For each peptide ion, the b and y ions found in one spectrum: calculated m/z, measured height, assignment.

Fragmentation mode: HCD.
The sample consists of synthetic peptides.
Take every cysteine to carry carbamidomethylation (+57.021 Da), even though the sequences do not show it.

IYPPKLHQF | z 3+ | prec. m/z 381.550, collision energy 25
-----
166.086	20 "y1"
277.155	6 "b2"
294.145	4 "y2"
385.221	14 "y6++"
431.204	4 "y3"
433.748	100 "y7++"
515.279	17 "y8++"
544.288	3 "y4"
672.383	3 "y5"
769.436	35 "y6"
866.488	2 "y7"
-----

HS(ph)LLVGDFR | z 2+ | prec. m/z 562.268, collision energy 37
-----
175.119	12 "y1"
305.065	10 "b2"
322.187	100 "y2"
418.149	3 "b3"
437.214	1 "y3"
494.236	8 "y4"
531.233	3 "b4"
593.304	13 "y5"
630.301	1 "b5"
706.388	15 "y6"
802.349	1 "b7"
819.472	16 "y7"
986.471	1 "y8"
-----

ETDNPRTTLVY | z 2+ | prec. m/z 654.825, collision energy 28
-----
182.081	61 "y1"
231.098	6 "b2"
281.150	32 "y2"
346.124	2 "b3"
458.212	6 "b8++"
460.167	2 "b4"
514.754	16 "b9++"
564.288	7 "b10++"
713.321	2 "b6"
814.369	2 "b7"
849.483	25 "y7"
915.417	17 "b8"
963.526	7 "y8"
1028.501	100 "b9"
1078.553	15 "y9"
1127.569	49 "b10"
-----

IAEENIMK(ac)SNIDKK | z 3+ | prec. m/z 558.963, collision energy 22
-----
185.128	17 "b2"
275.208	4 "y2"
314.171	2 "b3"
503.273	2 "y8++"
616.837	4 "y10++"
681.358	14 "y11++"
745.880	100 "y12++"
781.398	91 "y13++"
-----

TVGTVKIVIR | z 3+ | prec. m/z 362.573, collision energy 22
-----
175.119	3 "y1"
201.123	11 "b2"
288.203	2 "y2"
314.729	3 "y5++"
364.263	4 "y6++"
387.271	6 "y3"
414.787	2 "y7++"
443.298	100 "y8++"
492.832	17 "y9++"
500.355	9 "y4"
628.450	5 "y5"
727.519	1 "y6"
-----

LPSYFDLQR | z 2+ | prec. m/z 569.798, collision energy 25
-----
175.119	2 "y1"
211.144	10 "b2"
298.176	3 "b3"
303.178	1 "y2"
416.262	4 "y3"
461.239	2 "b4"
464.730	2 "y7++"
513.256	100 "y8++"
531.289	6 "y4"
678.357	15 "y5"
723.335	2 "b6"
841.420	10 "y6"
928.452	29 "y7"
1025.505	9 "y8"
-----

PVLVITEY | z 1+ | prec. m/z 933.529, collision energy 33
-----
182.081	3 "y1"
197.128	40 "b2"
310.213	100 "b3"
311.124	1 "y2"
409.281	77 "b4"
412.171	3 "y3"
522.365	13 "b5"
525.255	1 "y4"
623.413	5 "b6"
752.455	2 "b7"
-----

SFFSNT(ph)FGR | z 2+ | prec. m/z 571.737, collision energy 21
-----
175.119	2 "y1"
232.140	5 "y2"
235.108	59 "b2"
379.209	8 "y3"
382.176	17 "b3"
454.687	98 "y7++"
469.208	5 "b4"
528.221	6 "y8++"
674.266	13 "y5"
761.298	57 "y6"
908.366	100 "y7"
-----

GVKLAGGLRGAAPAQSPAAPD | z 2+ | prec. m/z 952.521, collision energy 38
-----
157.097	6 "b2"
231.098	100 "y2"
285.192	4 "b3"
302.135	18 "y3"
398.276	17 "b4"
469.313	7 "b5"
470.225	9 "y5"
526.335	7 "b6"
574.849	3 "b13++"
610.367	5 "b14++"
674.396	6 "b15++"
696.440	2 "b8"
717.912	6 "b16++"
766.439	2 "b17++"
837.476	1 "b19++"
852.541	4 "b9"
980.600	5 "b11"
1051.637	18 "b12"
1148.690	2 "b13"
1219.727	10 "b14"
1347.786	9 "b15"
1434.818	7 "b16"
1435.729	5 "y16"
1506.766	4 "y17"
1602.907	2 "b18"
1619.850	1 "y18"
1673.945	3 "b19"
-----

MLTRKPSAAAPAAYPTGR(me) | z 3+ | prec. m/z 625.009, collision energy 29
-----
222.632	4 "y4++"
245.132	10 "b2"
304.164	2 "y5++"
375.201	8 "y7++"
423.727	70 "y8++"
443.252	1 "b8++"
444.257	52 "y4"
459.246	5 "y9++"
478.771	7 "b9++"
502.281	2 "b4"
514.289	24 "b10++"
562.816	9 "b11++"
598.334	12 "b12++"
607.320	28 "y5"
630.376	5 "b5"
633.853	9 "b13++"
678.357	43 "y6"
715.385	5 "b14++"
749.394	23 "y7"
814.947	4 "y16++"
846.447	100 "y8"
885.497	5 "b8"
917.484	9 "y9"
956.535	12 "b9"
988.521	4 "y10"
1027.572	57 "b10"
-----

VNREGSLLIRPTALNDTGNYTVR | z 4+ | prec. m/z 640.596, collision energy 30
-----
175.119	16 "y1"
214.119	3 "b2"
269.653	3 "y4++"
274.187	11 "y2"
326.674	2 "y5++"
375.235	32 "y3"
378.704	2 "b7++"
405.709	3 "y7++"
435.246	2 "b8++"
469.940	2 "b13+++"
538.298	33 "y4"
564.301	2 "y15+++"
569.838	15 "b10++"
617.674	4 "b17+++"
643.316	9 "b6"
652.341	26 "y5"
668.701	2 "y18+++"
668.888	11 "b12++"
704.407	100 "b13++"
709.363	90 "y6"
756.400	13 "b7"
760.949	99 "b14++"
810.410	31 "y7"
817.970	44 "b15++"
820.770	2 "y22+++"
845.947	4 "y15++"
869.484	5 "b8"
875.484	69 "b16++"
902.489	2 "y16++"
925.437	16 "y8"
926.008	4 "b17++"
954.518	10 "b18++"
1011.540	9 "b19++"
1039.480	6 "y9"
-----

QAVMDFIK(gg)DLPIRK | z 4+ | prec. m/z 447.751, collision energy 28
-----
147.113	3 "y1"
200.103	7 "b2"
257.179	36 "y4++"
299.171	10 "b3"
303.214	7 "y2"
313.721	40 "y5++"
328.538	6 "y7+++"
366.233	6 "y8+++"
371.235	6 "y6++"
415.256	19 "y9+++"
416.298	13 "y3"
430.212	4 "b4"
453.598	5 "y10+++"
492.303	92 "y7++"
497.278	14 "y11+++"
513.351	100 "y4"
530.301	3 "y12+++"
545.239	10 "b5"
548.846	63 "y8++"
622.380	40 "y9++"
626.435	19 "y5"
679.893	66 "y10++"
692.307	5 "b6"
741.462	26 "y6"
745.413	30 "y11++"
983.600	8 "y7"
-----

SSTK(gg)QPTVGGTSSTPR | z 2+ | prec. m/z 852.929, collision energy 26
-----
272.172	4 "y2"
373.219	3 "y3"
472.246	5 "b8++"
518.257	9 "b4"
646.315	36 "b5"
705.353	3 "y7"
715.373	7 "y13++"
762.374	24 "y8"
765.897	10 "y14++"
809.413	2 "y15++"
844.416	16 "b7"
861.442	5 "y9"
943.484	12 "b8"
962.490	2 "y10"
1000.506	2 "b9"
1059.543	100 "y11"
1187.601	19 "y12"
1433.687	3 "b14"
-----

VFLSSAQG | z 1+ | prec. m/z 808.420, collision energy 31
-----
204.098	32 "y2"
247.144	100 "b2"
275.135	12 "y3"
360.228	26 "b3"
362.167	7 "y4"
447.260	11 "b4"
449.199	6 "y5"
534.292	8 "b5"
605.329	9 "b6"
-----